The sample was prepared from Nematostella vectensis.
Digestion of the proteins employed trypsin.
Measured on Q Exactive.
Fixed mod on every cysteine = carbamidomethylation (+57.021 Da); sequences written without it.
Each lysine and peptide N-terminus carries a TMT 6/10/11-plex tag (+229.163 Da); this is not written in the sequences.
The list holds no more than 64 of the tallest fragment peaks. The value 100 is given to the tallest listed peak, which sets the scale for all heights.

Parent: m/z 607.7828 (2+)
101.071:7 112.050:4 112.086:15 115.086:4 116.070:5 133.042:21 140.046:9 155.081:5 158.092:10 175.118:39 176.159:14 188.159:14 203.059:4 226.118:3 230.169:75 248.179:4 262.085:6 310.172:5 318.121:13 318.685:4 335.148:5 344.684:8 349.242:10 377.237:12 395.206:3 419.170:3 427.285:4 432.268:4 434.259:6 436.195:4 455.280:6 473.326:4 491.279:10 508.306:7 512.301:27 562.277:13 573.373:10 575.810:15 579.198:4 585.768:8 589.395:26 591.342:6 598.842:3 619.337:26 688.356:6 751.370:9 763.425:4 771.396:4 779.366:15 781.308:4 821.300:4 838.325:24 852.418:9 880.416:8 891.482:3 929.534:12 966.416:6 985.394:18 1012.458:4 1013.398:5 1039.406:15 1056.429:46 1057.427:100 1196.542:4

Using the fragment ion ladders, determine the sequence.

Neutral mass 1213.551 Da (precursor m/z 607.7828, 2+).

With water plus a proton (19.018) as the starting point, the y ladder from the C-terminus reads:
y1 175.118: +156.100 = R
y2 335.148: +160.030 = C(+57.02)
y3 436.195: +101.047 = T
y? 781.308: +345.113 = a gap of unknown composition
y? 838.325: +57.017 = G
End of the y ladder to MH+: 376.23 = F with the terminal +229.16

Series: b; read from: N-terminus; start: a proton (1.007):
b1 377.237: +376.230 = F with the terminal +229.16
b2 434.259: +57.022 = G
b3 491.279: +57.020 = G
b4 619.337: +128.058 = Q
b5 779.366: +160.029 = C(+57.02)
b6 880.416: +101.050 = T
Remaining mass between the last b ion and MH+ - H2O: 316.13 = a gap, perhaps C(+57.02) + R

The spectrum matches FGGQCTCR, whose calculated mass is 1213.554 Da.

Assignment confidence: 0.99
Matched peaks:
175.118 y1
335.148 y2
436.195 y3
781.308 y6
838.325 y7
377.237 b1
434.259 b2
491.279 b3
619.337 b4
779.366 b5
880.416 b6
158.092 y1-17
318.121 y2-17
419.170 y3-17
579.198 y4-17
821.300 y7-17
349.242 a1
591.342 a4
751.370 a5
852.418 a6
101.071 imm. Q
112.086 imm. R-17
133.042 imm. C(cam)
230.169 whole tag